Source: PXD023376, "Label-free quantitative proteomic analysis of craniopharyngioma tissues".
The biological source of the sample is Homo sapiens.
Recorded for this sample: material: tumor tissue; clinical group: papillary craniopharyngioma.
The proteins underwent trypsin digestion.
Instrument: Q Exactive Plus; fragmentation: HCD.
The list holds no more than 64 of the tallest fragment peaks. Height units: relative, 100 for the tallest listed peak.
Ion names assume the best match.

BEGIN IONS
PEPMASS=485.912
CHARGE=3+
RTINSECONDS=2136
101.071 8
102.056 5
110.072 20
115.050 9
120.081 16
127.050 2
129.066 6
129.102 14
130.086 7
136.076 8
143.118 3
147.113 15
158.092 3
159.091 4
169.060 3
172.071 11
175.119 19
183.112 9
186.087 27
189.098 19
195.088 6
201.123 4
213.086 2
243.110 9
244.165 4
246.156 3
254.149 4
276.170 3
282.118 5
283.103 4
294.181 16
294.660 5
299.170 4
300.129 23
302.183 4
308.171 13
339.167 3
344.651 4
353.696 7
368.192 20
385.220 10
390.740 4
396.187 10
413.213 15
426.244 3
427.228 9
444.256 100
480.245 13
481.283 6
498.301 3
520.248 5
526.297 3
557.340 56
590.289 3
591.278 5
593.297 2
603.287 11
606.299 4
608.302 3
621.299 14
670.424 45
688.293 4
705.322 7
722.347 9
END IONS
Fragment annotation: imm(Q) at 101.071; imm(E) at 102.056; imm(H) at 110.072; imm(F) at 120.081; y(1)-H2O at 129.102; y(1)-NH3 at 130.086; a(2) at 143.118; y(1) at 147.113; y(2)-H2O at 276.170; y(2) at 294.181; b(3) at 308.171; y(4) at 480.245; b(5) at 520.248; y(5)-H2O at 590.289; y(5)-NH3 at 591.278; b(6)-H2O at 603.287; y(5) at 608.302; b(6) at 621.299; y(6)-NH3 at 705.322; y(6) at 722.347
Candidate: LGHPDTLNQGEFK - 0.99
Theoretical neutral mass: 1454.7154 Da; Matched intensity: 27%; Protein: Protein S100-A9 (S100A9, P06702); Observed mass: 1454.714 Da
Another precursor seems to contribute: GGGQIIPTAR/2 at m/z 485.28, with b(2) at 115.050; b(3) at 172.071; y(1) at 175.119; y(2) at 246.156; b(4) at 300.129; b(5) at 413.213; y(4) at 444.256; b(6) at 526.297; y(5) at 557.340; y(6) at 670.424